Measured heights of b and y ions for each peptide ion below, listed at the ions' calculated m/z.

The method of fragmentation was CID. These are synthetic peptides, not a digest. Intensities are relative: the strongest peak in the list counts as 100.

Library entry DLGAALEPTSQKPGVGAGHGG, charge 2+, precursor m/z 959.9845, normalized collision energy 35
286.140 [1][b3]  327.141 [1][y4]  357.177 [2][b4]  398.178 [2][y5]  428.214 [6][b5]
455.200 [6][y6]  541.298 [7][b6]  554.268 [2][y7]  576.791 [3][y13++]  611.290 [2][y8]
625.318 [13][y14++]  670.341 [16][b7]  689.839 [1][y15++]  708.342 [36][y9]  746.381 [8][y16++]
781.900 [10][y17++]  796.918 [1][b17++]  817.418 [4][y18++]  836.437 [12][y10]  845.929 [12][y19++]
868.441 [2][b9]  893.958 [17][b19++]  902.471 [21][y20++]  922.469 [6][b20++]  1051.528 [7][y12]
1083.532 [4][b11]  1152.576 [3][y13]  1211.627 [3][b12]  1249.628 [100][y14]  1378.671 [17][y15]
1464.769 [3][b15]  1491.755 [5][y16]  1562.792 [2][y17]  1592.828 [2][b17]

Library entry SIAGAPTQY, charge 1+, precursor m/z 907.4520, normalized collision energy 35
310.140 [5][y2]  400.219 [2][b5]  411.187 [2][y3]  508.240 [100][y4]  579.277 [7][y5]
598.320 [3][b7]  636.299 [12][y6]  707.336 [28][y7]  726.378 [18][b8]

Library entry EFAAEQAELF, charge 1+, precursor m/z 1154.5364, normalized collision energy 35
548.235 [1][b5]  607.309 [3][y5]  676.294 [5][b6]  736.351 [2][y6]  747.331 [10][b7]
807.388 [1][y7]  876.373 [27][b8]  878.425 [3][y8]  989.457 [100][b9]

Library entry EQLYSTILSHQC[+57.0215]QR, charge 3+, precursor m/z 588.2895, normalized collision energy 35
258.108 [1][b2]  364.666 [2][y5++]  408.182 [7][y6++]  464.725 [14][y7++]  521.267 [8][y8++]
571.790 [21][y9++]  615.306 [100][y10++]  696.838 [68][y11++]  753.380 [43][y12++]  817.409 [1][y13++]

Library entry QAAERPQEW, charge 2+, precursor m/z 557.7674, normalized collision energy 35
205.097 [83][y1]  334.140 [33][y2]  455.723 [67][b8++]  458.220 [33][y7++]  715.352 [100][y5]
781.395 [17][b7]  844.395 [33][y6]  910.438 [17][b8]  915.432 [50][y7]

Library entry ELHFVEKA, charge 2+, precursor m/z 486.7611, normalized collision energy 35
218.150 [9][y2]  365.698 [100][y6++]  380.193 [27][b3]  422.240 [27][y7++]  442.237 [64][b7++]
446.261 [27][y4]  593.329 [45][y5]  730.388 [27][y6]  755.372 [27][b6]

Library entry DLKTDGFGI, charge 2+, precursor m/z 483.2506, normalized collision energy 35
189.123 [22][y2]  229.118 [25][b2]  336.192 [3][y3]  357.213 [6][b3]  393.213 [4][y4]
417.703 [7][b8++]  425.737 [2][y8++]  458.261 [3][b4]  508.240 [3][y5]  573.288 [7][b5]
609.288 [18][y6]  630.309 [4][b6]  737.383 [100][y7]  777.378 [48][b7]  834.399 [34][b8]

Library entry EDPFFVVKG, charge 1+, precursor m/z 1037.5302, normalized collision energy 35
402.271 [1][y4]  549.340 [2][y5]  636.266 [7][b5]  735.335 [30][b6]  793.461 [100][y7]
834.403 [43][b7]  908.488 [2][y8]  962.498 [3][b8]

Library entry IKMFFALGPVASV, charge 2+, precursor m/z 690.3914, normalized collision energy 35
205.118 [3][y2]  242.186 [3][b2]  276.155 [4][y3]  373.227 [2][b3]  426.246 [2][b7++]
454.757 [1][b8++]  472.277 [11][y5]  520.295 [9][b4]  529.298 [70][y6]  552.817 [2][b10++]
588.336 [3][b11++]  631.852 [9][b12++]  633.849 [2][y12++]  642.382 [24][y7]  667.364 [29][b5]
713.419 [23][y8]  738.401 [28][b6]  851.485 [100][b7]  860.488 [14][y9]  908.506 [14][b8]
1007.556 [4][y10]  1104.627 [25][b10]  1138.597 [13][y11]  1175.665 [27][b11]  1262.697 [2][b12]

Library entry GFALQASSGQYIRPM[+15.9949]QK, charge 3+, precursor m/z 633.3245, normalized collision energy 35
205.097 [7][b2]  276.134 [21][b3]  389.218 [14][b4]  394.726 [1][y6++]  476.258 [4][y7++]
517.277 [13][b5]  519.260 [2][y4]  540.287 [5][y8++]  568.798 [14][y9++]  588.314 [16][b6]
655.830 [47][y11++]  675.346 [4][b7]  691.348 [75][y12++]  755.378 [100][y13++]  762.378 [3][b8]
812.401 [37][b15++]  847.438 [47][y15++]  947.458 [2][b10]  1136.588 [1][y9]